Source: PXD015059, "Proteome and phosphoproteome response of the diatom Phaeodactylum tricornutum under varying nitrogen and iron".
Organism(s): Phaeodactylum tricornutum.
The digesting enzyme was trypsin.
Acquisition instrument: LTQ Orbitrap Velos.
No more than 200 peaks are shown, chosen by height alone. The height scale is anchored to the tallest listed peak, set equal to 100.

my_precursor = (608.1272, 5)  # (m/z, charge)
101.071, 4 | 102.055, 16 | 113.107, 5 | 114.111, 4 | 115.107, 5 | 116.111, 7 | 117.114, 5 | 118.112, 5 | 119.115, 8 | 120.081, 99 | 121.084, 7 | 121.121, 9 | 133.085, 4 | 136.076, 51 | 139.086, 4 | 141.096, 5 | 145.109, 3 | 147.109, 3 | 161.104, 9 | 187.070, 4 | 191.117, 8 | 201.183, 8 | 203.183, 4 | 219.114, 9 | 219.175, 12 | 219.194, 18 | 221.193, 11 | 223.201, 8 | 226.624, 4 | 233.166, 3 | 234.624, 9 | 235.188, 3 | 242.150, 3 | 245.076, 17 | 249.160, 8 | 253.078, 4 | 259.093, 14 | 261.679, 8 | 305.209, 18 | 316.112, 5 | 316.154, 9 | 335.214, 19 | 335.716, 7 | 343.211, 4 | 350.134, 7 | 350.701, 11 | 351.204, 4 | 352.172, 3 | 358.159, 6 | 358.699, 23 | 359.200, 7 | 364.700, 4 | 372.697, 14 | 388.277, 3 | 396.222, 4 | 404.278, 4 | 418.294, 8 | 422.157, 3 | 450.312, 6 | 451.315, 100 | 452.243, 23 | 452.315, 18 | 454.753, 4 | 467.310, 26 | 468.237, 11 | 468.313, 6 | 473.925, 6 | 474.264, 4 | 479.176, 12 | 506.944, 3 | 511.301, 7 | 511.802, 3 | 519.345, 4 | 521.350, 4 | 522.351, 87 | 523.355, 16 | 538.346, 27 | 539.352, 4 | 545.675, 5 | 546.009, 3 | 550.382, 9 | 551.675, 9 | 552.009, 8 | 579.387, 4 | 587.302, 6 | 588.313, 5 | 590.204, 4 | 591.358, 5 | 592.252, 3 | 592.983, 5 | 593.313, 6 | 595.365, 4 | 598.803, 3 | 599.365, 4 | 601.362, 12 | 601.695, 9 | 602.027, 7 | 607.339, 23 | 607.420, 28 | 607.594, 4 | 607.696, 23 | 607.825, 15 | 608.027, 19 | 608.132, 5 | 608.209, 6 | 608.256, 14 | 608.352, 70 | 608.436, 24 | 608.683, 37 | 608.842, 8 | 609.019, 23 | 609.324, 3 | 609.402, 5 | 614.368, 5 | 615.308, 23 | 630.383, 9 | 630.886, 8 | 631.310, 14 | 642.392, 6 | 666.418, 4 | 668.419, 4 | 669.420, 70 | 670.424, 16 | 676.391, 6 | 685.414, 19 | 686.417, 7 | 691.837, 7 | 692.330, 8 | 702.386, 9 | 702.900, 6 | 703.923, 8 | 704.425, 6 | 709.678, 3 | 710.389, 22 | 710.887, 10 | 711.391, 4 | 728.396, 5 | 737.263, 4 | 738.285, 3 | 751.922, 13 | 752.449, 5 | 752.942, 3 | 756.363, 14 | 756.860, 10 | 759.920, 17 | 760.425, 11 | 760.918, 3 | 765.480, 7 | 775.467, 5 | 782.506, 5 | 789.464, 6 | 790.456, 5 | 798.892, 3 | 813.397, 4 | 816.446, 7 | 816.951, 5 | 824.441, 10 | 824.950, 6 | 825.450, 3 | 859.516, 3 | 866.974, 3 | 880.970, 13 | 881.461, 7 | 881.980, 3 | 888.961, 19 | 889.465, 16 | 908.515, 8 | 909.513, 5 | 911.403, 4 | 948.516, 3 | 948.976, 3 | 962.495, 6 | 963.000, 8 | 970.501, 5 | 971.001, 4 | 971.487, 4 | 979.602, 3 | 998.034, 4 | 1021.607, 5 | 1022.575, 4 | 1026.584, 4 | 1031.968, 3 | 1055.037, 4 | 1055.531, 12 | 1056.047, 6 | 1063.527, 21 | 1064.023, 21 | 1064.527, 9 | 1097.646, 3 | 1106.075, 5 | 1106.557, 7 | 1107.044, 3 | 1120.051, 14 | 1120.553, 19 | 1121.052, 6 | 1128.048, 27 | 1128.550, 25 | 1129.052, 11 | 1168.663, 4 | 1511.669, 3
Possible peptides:
1) (+304.21)-M(+31.99)YIQDK(+304.21)VEEYADEIFAK(+304.21) - 90%
Calculated monoisotopic mass: 3035.5930 Da
Precursor mass error: +2.2 ppm
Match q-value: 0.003
Organism: Phaeodactylum tricornutum
Measured neutral mass: 3035.600 Da
Labelled peaks: 451.315 y1+ +K(+304.21) | 522.351 y2+ +A | 261.679 y2++ | 669.420 y3+ +F | 335.214 y3++ | 782.506 y4+ +I | 1026.584 y6+ +DE | 468.237 b1+ +(+304.21)-M(+31.99) | 631.310 b2+ +Y | 710.389 b6++ | 759.920 b7++ +V | 824.441 b8++ +E | 888.961 b9++ +E | 970.501 b10++ +Y | 1063.527 b12++ +AD | 1128.048 b13++ +E | 765.480 y4-NH3+ | 187.070 internal-AD | 242.150 internal-IQ | 245.076 internal-DE | 259.093 internal-EE | 316.112 internal-ADE | 350.134 internal-YAD | 358.159 internal-VEE | 479.176 internal-EYAD | 676.391 internal-QDK(+304.21) | 790.456 internal-K(+304.21)VEE | 101.071 imm Q | 102.055 imm E | 136.076 imm Y | 305.209 cleaved tag | 113.107 reporter ion | 114.111 reporter ion | 115.107 reporter ion | 116.111 reporter ion | 117.114 reporter ion | 118.112 reporter ion | 119.115 reporter ion | 121.121 reporter ion | 335.716 y3++ isotope | 452.315 y1+ isotope | 523.355 y2+ isotope | 670.424 y3+ isotope | 710.887 b6++ isotope | 711.391 b6++ 2nd isotope | 760.425 b7++ isotope | 824.950 b8++ isotope | 825.450 b8++ 2nd isotope | 889.465 b9++ isotope | 971.001 b10++ isotope | 1064.023 b12++ isotope | 1064.527 b12++ 2nd isotope | 1128.550 b13++ isotope | 1129.052 b13++ 2nd isotope